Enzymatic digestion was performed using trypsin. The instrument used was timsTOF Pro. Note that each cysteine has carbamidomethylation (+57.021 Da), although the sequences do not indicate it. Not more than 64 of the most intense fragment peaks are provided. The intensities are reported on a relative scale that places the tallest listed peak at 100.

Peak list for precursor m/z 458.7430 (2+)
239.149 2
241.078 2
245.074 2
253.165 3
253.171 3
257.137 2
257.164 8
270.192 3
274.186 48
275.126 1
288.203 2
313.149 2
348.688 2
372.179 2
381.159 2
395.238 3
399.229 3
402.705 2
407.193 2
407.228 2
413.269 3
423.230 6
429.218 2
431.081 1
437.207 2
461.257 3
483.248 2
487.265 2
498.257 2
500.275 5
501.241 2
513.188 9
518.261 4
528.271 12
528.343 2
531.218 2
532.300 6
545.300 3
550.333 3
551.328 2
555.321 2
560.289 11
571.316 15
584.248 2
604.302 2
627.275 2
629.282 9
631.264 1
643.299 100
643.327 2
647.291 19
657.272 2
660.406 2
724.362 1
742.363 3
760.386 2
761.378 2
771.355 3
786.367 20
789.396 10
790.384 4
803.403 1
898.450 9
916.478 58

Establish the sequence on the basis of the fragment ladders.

Precursor m/z 458.7430 at 2+ works out to 915.471 Da neutral mass.

Beginning at water plus a proton (19.018), read the y ions from the C-terminus:
y2 274.186: +255.168 = possibly R + V
y4 518.261: +244.075 = possibly D + E, or M(+15.99) + P
y5 647.291: +129.030 = E
y6 803.403: +156.112 = R
From the last y ion to the whole peptide (MH+): 113.08 = L/I

Beginning at a proton (1.007), read the b ions from the N-terminus:
b2 270.192: +269.185 = possibly L/I + R
b3 399.229: +129.037 = E
b4 528.271: +129.042 = E
b5 643.299: +115.028 = D
b6 742.363: +99.064 = V
End of the b ladder to MH+ - H2O: 156.11 = R

The matched peptide reads LREEDVR and has a calculated mass of 915.477 Da. The mass differences alone cannot distinguish L from I.

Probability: 99%
Marked peaks: 245.074 int(ED), 253.165 b2-17, 257.164 y2-17, 270.192 b2, 274.186 y2, 313.149 b5-18^2+, 372.179 y3-17, 399.229 b3, 500.275 a4, 518.261 y4, 528.271 b4, 629.282 y5-18, 643.299 b5, 647.291 y5, 724.362 b6-18, 742.363 b6, 786.367 y6-17, 803.403 y6, 916.478 precursor